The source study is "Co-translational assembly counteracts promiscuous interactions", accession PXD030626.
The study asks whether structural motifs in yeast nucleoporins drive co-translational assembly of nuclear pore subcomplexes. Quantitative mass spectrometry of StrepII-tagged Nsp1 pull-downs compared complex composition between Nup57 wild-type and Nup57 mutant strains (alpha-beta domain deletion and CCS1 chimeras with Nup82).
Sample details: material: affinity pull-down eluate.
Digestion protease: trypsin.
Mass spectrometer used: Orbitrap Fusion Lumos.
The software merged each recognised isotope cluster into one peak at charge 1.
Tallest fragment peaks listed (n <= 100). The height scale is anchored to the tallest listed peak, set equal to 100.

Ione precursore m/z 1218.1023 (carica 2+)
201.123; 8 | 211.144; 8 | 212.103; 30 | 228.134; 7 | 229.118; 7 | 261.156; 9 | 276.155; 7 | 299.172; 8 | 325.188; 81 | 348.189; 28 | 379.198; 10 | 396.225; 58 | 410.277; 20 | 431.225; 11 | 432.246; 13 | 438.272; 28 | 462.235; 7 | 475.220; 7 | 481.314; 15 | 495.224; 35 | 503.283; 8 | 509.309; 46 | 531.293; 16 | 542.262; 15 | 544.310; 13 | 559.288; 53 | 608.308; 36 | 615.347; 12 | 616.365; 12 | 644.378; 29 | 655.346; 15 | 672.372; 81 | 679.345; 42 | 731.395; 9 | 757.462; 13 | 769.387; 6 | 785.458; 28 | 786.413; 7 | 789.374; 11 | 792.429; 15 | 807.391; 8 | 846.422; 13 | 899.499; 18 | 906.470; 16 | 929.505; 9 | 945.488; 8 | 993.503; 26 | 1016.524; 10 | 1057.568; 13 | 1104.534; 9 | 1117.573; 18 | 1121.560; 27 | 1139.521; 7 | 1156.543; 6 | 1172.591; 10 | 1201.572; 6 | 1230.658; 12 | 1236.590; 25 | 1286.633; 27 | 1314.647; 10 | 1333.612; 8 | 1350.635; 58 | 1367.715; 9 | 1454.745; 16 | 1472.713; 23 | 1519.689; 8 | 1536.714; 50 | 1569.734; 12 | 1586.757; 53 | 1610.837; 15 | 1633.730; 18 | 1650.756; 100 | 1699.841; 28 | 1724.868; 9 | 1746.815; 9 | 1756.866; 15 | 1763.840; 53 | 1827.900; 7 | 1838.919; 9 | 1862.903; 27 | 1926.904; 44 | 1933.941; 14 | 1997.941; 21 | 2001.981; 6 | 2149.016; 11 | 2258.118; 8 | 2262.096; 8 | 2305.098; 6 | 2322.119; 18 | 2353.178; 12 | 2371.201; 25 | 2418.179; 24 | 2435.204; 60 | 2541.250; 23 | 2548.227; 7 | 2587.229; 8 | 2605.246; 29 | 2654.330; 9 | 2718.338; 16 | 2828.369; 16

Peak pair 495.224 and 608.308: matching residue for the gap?
Taking the difference yields 113.084, in agreement with leucine or isoleucine (L/I), residue mass 113.084.

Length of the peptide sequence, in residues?
Its length is 21 residues.

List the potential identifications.
IPNLAYINWNDQSNLALM[Oxidation]SNK (99%)

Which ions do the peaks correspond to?
261.16 [y2]; 348.19 [y3]; 495.22 [y4]; 608.31 [y5]; 679.35 [y6]; 792.43 [y7]; 906.47 [y8]; 993.50 [y9]; 1121.56 [y10]; 1236.59 [y11]; 1350.64 [y12]; 1536.71 [y13]; 1650.76 [y14]; 1763.84 [y15]; 1926.90 [y16]; 1997.94 [y17]; 2322.12 [y20]; 211.14 [b2]; 325.19 [b3]; 438.27 [b4]; 509.31 [b5]; 672.37 [b6]; 785.46 [b7]; 899.50 [b8]; 1314.65 [b11]; 1756.87 [b15]; 1827.90 [b16]; 431.23 [y4-CH4SO]; 544.31 [y5-CH4SO]; 615.35 [y6-CH4SO]; 929.51 [y9-CH4SO]; 1057.57 [y10-CH4SO]; 1104.53 [y10-NH3]; 1172.59 [y11-CH4SO]; 1286.63 [y12-CH4SO]; 1333.61 [y12-NH3]; 1472.71 [y13-CH4SO]; 1519.69 [y13-NH3]; 1586.76 [y14-CH4SO]; 1633.73 [y14-NH3]; 1699.84 [y15-CH4SO]; 1746.82 [y15-NH3]; 1862.90 [y16-CH4SO]; 1933.94 [y17-CH4SO]; 2258.12 [y20-CH4SO]; 2305.10 [y20-NH3]; 655.35 [b6-NH3]; 410.28 [a4]; 481.31 [a5]; 644.38 [a6]; 757.46 [a7]; 2435.20 [precursor]; 212.10 [int(PN)]; 228.13 [int(NL)]; 299.17 [int(NLA)]; 396.23 [int(PNLA)]; 462.24 [int(NLAY)]; 559.29 [int(PNLAY)]

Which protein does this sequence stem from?
Nucleoporin NUP82 (NUP82, P40368), residues 423 to 443.

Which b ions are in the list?
b2, b3, b4, b5, b6, b7, b8, b11, b15 and b16.